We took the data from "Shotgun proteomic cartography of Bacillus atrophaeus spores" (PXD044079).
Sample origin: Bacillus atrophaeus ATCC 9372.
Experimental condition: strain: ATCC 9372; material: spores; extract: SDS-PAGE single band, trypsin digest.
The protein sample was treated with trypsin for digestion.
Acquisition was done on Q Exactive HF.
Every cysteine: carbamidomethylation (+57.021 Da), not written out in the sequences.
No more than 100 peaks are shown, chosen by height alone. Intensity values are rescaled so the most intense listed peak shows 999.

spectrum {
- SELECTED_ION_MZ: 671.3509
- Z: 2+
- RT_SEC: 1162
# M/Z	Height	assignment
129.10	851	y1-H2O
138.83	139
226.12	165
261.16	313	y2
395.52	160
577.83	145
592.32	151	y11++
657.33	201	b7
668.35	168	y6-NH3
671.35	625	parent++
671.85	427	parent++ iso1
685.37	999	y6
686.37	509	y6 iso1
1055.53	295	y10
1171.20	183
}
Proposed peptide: ASKGQANPPMVNK (strong, 90%)
Chemical formula: C56H96N18O18S | Matched intensity: 85% | Protein: Aspartyl/glutamyl-tRNA(Asn/Gln) amidotransferase subunit B (gatB, A0ABM5LTF7) | Taxon: Bacillus atrophaeus | Neutral mass: 1340.687 Da